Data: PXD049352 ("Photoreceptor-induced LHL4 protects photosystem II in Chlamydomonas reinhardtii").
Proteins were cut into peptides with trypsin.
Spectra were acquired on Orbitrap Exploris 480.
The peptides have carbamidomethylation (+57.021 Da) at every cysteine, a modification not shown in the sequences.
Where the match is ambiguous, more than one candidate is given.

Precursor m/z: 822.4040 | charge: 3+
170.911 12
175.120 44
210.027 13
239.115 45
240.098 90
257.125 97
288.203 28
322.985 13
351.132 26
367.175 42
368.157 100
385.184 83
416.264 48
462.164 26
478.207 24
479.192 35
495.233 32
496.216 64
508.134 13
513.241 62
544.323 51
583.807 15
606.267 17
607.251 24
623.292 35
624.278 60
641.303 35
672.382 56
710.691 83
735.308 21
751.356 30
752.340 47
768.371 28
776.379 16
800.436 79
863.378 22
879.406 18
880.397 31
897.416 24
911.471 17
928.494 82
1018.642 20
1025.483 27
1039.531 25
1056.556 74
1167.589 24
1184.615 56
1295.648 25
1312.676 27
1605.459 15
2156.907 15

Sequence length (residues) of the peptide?
Length: 19 residues.

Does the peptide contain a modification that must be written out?
None to report.

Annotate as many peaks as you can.
175.120 [y(1) +R], 288.203 [y(2) +L], 416.264 [y(3) +Q], 544.323 [y(4) +Q], 672.382 [y(5) +Q], 800.436 [y(6) +Q], 928.494 [y(7) +Q], 1056.556 [y(8) +Q], 1184.615 [y(9) +Q], 1312.676 [y(10) +Q], 257.125 [b(2) +QQ], 385.184 [b(3) +Q], 513.241 [b(4) +Q], 641.303 [b(5) +Q], 897.416 [b(7) +QQ], 1025.483 [b(8) +Q], 911.471 [y(7)-NH3], 1039.531 [y(8)-NH3], 1167.589 [y(9)-NH3], 1295.648 [y(10)-NH3], 776.379 [y(12)-NH3 2+], 239.115 [b(2)-H2O], 240.098 [b(2)-NH3], 367.175 [b(3)-H2O], 368.157 [b(3)-NH3], 495.233 [b(4)-H2O], 496.216 [b(4)-NH3], 623.292 [b(5)-H2O], 624.278 [b(5)-NH3], 751.356 [b(6)-H2O], 752.340 [b(6)-NH3], 879.406 [b(7)-H2O], 880.397 [b(7)-NH3]

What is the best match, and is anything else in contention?
QQQQQQQQQQQQQQQQQLR
ID confidence: 0.99

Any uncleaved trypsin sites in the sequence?
Zero.

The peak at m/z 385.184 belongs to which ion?
It is b(3) at m/z 385.184: the first 3 residues (QQQ), charge 1+.